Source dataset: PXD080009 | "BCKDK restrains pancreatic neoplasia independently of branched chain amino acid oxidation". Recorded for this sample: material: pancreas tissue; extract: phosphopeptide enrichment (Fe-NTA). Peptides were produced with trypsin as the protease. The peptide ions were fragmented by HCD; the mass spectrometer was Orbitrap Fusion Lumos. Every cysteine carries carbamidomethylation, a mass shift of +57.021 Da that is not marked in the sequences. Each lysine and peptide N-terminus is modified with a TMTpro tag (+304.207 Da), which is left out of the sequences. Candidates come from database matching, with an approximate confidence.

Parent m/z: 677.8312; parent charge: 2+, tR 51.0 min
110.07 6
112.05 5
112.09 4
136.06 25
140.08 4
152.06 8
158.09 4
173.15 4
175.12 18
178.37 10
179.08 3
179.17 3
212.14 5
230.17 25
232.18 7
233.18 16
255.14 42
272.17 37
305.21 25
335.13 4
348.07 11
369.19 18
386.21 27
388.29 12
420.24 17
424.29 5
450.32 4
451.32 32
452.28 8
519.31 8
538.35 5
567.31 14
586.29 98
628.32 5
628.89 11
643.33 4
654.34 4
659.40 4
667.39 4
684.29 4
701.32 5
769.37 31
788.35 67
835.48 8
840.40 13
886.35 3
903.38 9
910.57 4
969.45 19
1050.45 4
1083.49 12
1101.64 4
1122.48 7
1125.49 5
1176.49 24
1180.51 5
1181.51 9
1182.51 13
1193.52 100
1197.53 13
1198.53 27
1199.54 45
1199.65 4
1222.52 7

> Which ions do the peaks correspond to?
112.09 immonium R-NH3 | 158.09 y1-NH3 | 175.12 y1 | 255.14 y2-NH3 | 272.17 y2 | 305.21 whole tag | 369.19 y3-NH3 | 386.21 y3 | 424.29 a1 | 452.28 b1 | 567.31 b2 | 586.29 y5 | 654.34 b3 | 684.29 y6-NH3 | 701.32 y6 | 769.37 b4 | 788.35 y7 | 840.40 b5 | 886.35 y8-NH3 | 903.38 y8 | 969.45 b6 | 1083.49 b7

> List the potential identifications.
FDSDAENPR (prob. 99%)